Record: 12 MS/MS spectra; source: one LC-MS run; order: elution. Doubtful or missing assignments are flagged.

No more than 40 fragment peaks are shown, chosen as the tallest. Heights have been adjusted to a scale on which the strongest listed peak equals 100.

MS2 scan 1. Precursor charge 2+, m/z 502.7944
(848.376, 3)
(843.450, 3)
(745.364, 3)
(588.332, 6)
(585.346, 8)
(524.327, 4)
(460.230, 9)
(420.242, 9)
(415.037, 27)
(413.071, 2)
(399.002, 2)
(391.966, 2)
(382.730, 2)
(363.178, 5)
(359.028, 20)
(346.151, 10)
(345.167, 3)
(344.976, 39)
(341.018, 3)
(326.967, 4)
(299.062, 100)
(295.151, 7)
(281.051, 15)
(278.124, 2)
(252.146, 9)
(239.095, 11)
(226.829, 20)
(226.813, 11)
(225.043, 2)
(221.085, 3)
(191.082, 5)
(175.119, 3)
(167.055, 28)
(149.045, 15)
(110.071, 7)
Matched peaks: none made
Proposed peptide: no reliable match
Measured neutral mass: 1003.574 Da

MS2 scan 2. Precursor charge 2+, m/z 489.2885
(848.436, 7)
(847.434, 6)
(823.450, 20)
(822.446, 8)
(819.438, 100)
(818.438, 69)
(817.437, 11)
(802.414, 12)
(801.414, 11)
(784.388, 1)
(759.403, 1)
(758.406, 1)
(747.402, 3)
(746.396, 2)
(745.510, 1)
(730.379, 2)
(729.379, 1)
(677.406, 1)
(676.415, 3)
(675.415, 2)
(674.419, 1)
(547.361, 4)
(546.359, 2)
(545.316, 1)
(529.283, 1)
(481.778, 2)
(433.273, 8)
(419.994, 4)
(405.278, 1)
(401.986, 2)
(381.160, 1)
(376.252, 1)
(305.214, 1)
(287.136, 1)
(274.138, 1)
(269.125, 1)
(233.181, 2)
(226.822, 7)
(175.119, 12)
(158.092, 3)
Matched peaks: y1 (175.119), b2 (433.273), y1-NH3 (158.092), b3 (546.359), b1 (376.252), b5 (674.419), y2-NH3 (287.136), a2 (405.278), whole tag (305.214)
Proposed peptide: (+304.21)-AGLAGER, probability 60%
Measured neutral mass: 976.562 Da

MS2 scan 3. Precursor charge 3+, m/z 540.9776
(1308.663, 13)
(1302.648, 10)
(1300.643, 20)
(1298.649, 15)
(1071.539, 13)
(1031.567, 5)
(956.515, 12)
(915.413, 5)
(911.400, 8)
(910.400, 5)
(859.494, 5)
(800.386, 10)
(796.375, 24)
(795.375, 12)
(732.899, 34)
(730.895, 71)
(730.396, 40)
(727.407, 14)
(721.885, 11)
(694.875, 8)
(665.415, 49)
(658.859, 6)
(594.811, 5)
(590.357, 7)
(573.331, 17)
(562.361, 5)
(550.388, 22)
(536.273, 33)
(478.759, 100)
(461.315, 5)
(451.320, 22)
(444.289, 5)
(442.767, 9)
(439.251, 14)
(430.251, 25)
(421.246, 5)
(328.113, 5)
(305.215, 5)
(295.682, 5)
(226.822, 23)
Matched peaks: none made
Proposed peptide: no reliable match
Measured neutral mass: 1619.911 Da

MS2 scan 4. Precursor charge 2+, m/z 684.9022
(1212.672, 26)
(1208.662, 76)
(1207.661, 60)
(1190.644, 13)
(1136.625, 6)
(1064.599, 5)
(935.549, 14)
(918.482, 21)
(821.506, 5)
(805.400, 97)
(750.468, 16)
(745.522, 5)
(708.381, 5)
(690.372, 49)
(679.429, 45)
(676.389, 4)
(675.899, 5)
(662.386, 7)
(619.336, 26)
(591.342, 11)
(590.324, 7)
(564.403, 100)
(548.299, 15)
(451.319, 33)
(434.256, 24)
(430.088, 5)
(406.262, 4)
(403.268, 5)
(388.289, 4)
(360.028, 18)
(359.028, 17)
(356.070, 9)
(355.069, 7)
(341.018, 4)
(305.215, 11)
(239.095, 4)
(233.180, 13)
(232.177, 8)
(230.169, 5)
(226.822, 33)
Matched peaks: y2 (564.403), b5 (805.400), b4 (690.372), y3 (679.429), y1 (451.319), b3 (619.336), b6 (918.482), y4 (750.468), whole tag (305.215), a3 (591.342), prec-H2O++ (675.899), prec-NH3++ (676.389)
Proposed peptide: (+304.21)-GQEADLK(+304.21), probability 40%
Measured neutral mass: 1367.790 Da

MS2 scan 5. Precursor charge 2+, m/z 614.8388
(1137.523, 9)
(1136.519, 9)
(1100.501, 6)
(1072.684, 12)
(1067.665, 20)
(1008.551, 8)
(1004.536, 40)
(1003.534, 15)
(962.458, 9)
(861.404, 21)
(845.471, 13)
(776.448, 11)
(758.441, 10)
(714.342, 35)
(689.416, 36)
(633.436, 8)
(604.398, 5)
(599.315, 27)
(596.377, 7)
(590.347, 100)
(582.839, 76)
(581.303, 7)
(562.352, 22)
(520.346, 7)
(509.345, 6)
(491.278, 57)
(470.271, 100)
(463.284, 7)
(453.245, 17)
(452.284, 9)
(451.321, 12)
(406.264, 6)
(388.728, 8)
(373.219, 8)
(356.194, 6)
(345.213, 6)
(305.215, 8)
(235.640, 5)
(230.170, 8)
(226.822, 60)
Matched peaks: none made
Proposed peptide: none found
Measured neutral mass: 1227.663 Da

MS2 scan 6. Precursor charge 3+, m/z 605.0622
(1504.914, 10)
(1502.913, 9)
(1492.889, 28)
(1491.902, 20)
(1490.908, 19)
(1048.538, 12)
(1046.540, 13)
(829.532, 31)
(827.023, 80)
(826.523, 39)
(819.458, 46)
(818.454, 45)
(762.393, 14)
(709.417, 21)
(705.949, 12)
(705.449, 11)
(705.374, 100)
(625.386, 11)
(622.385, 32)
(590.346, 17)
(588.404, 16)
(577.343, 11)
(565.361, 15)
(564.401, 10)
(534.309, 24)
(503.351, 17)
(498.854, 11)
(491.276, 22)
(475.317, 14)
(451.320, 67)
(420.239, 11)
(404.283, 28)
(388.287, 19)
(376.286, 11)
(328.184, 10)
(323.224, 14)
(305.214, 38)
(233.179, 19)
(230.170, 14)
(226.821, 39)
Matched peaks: y1 (451.320), whole tag (305.214), b1 (404.283), b2 (503.351), y7++ isotope (705.949), b6++ (625.386), y7++ (705.449), a1 (376.286), y3++ (498.854), y2 (564.401)
Proposed peptide: (+304.21)-VVQADK(+304.21)LK(+304.21), probability 80%
Measured neutral mass: 1812.165 Da

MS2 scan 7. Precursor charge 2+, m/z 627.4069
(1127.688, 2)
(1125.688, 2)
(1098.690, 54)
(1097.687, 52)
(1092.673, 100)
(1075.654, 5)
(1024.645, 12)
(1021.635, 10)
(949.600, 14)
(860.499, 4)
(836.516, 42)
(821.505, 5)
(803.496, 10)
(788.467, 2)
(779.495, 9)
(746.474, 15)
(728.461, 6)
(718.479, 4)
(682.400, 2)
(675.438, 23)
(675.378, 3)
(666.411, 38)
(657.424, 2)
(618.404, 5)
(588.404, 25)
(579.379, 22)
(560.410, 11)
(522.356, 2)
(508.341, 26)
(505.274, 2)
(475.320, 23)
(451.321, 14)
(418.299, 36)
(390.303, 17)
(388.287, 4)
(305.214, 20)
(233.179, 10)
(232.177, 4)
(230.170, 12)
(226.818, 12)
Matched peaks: y6 (836.516), y4 (666.411), b1 (418.299), y2 (508.341), b3 (588.404), b4 (675.438), b2 (475.320), y3 (579.379), whole tag (305.214), a1 (390.303), b5 (746.474), y1 (451.321), a3 (560.410), b6 (803.496), y5 (779.495), b5-H2O (728.461), prec-H2O++ (618.404), a5 (718.479), b4-H2O (657.424)
Proposed peptide: (+304.21)-LGLSAGK(+304.21), probability 95%
Modifications: a TMTpro tag on the N-terminus and a TMTpro tag on K7; Monoisotopic mass: 1252.8000 Da; Cleavages seen: 6 of 6; Source protein: CTP synthase (pyrG, Q6MPP0); Residues: 264-270; Measured neutral mass: 1252.799 Da; Residues the ladder does not order: none

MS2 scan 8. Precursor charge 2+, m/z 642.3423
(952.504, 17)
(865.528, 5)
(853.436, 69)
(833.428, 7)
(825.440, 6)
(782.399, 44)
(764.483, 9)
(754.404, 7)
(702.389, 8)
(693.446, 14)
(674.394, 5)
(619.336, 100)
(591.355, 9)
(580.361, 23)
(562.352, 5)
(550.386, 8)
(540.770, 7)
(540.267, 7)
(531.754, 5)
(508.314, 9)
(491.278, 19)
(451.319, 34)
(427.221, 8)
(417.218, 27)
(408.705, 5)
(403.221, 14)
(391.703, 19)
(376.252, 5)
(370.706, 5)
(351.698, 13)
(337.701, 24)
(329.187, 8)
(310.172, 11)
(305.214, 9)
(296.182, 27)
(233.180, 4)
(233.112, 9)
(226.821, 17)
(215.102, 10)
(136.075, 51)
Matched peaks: b3 (619.336), b5 (853.436), Y immonium (136.075), b4 (782.399), b2 (491.278), b6 (952.504), y2-H2O (215.102), whole tag (305.214), y2 (233.112), a4 (754.404), a5 (825.440), b1 (376.252)
Proposed peptide: (+304.21)-ADQYAVVDV, probability 98%
Modifications: a TMTpro tag on the N-terminus; Monoisotopic mass: 1282.6730 Da; Cleavages seen: 7 of 8; Source protein: Glutamate racemase (murI, Q6MM65); Residues: 260-268; Measured neutral mass: 1282.670 Da; Residues the ladder does not order: D8-V9

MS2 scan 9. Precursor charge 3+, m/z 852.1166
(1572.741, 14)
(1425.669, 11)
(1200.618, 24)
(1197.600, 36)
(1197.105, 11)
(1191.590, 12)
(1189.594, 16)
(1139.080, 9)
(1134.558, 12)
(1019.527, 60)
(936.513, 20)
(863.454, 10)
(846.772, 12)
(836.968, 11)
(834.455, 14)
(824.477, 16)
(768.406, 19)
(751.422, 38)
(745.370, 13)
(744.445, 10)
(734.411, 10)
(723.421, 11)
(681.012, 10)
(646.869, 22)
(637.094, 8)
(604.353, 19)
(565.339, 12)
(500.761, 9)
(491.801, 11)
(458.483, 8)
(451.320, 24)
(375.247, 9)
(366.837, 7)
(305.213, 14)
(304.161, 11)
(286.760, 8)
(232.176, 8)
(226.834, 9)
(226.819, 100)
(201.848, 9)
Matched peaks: y9 (1019.527), b5++ (646.869), b7++ (768.406), y13 (1572.741), whole tag (305.213), b4++ (565.339), y10 (1134.558), b3++ (491.801), y12 (1425.669)
Proposed peptide: (+304.21)-MK(+304.21)NFYQDGPQLSNTFR, probability 85%
Modifications: a TMTpro tag on the N-terminus and a TMTpro tag on K2; Monoisotopic mass: 2553.3295 Da; Cleavages seen: 5 of 15; Source protein: Probable acyl-CoA dehydrogenase (Bd2924, Q6MJ59); Residues: 1-16; Measured neutral mass: 2553.328 Da; Residues the ladder does not order: M1-N3, G8-R16

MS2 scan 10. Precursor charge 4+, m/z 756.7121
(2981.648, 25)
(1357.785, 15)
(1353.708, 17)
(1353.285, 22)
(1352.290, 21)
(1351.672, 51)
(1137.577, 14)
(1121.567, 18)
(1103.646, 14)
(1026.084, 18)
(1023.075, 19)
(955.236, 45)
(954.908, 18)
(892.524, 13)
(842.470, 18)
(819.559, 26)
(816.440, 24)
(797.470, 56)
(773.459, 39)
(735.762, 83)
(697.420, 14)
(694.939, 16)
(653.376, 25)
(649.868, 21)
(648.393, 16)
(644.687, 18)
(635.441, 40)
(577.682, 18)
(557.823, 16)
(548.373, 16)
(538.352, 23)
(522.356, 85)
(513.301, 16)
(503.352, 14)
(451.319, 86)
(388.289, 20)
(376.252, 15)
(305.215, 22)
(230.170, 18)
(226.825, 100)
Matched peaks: y1 (451.319), y2 (522.356), b11+++ (735.762), y3 (635.441), b12+++ (773.459), y5 (819.559), whole tag (305.215), b6++ (649.868), b7+++ (577.682), b9+++ (648.393), b10+++ (697.420)
Proposed peptide: (+304.21)-GK(+304.21)YPEDK(+304.21)VLFDLALAK(+304.21), probability 98%
Modifications: a TMTpro tag on the N-terminus, a TMTpro tag on K2, a TMTpro tag on K7 and a TMTpro tag on K16; Monoisotopic mass: 3022.8213 Da; Cleavages seen: 9 of 15; Source protein: Putative phosphoglycerol transferase (Bd1676, Q6MMF7); Residues: 343-358; Measured neutral mass: 3022.819 Da; Residues the ladder does not order: G1-D6, V8-L9

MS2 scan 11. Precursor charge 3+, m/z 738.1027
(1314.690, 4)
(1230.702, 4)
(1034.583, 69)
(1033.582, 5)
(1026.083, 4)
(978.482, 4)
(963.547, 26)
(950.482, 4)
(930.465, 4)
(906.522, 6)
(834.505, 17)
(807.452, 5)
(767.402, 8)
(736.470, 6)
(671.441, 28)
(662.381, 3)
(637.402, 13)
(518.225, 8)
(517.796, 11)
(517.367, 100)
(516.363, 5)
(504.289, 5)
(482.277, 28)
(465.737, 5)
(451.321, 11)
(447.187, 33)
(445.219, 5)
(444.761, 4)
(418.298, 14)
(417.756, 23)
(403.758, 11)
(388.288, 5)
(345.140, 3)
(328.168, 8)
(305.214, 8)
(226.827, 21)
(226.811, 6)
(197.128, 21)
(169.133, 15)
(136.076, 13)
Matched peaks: b1 (418.298), y2 (637.402), y1 (451.321), whole tag (305.214), y3 (736.470), b6 (906.522), b5 (807.452)
Proposed peptide: (+304.21)-LSQSSVTDQILVWK(+304.21), probability 80%
Measured neutral mass: 2211.286 Da

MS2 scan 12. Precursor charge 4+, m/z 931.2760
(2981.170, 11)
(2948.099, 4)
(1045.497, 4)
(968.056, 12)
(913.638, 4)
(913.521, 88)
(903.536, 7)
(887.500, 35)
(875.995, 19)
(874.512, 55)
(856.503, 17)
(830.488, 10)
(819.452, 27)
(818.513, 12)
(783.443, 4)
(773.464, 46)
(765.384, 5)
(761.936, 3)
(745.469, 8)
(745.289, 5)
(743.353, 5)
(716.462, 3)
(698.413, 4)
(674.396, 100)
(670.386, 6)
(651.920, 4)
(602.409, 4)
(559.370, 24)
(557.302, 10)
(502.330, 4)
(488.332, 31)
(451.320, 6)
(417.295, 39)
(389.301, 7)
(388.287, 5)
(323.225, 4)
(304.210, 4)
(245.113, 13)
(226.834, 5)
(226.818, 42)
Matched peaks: none made
Proposed peptide: none found
Measured neutral mass: 3721.075 Da

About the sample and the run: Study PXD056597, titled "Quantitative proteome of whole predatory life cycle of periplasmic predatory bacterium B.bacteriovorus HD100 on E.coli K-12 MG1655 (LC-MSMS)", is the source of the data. Derived from Bdellovibrio bacteriovorus HD100. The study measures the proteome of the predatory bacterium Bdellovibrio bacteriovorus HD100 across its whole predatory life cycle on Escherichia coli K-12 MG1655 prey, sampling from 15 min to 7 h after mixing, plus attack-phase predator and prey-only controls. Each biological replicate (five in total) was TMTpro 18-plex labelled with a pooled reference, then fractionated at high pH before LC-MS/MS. Conditions of this sample: strain: HD100 and K-12 MG1655; material: cell pellet; genotype: wild type; medium: Ca/HEPES buffer. Proteins were cut into peptides with trypsin. Spectra were acquired on Orbitrap Fusion Lumos.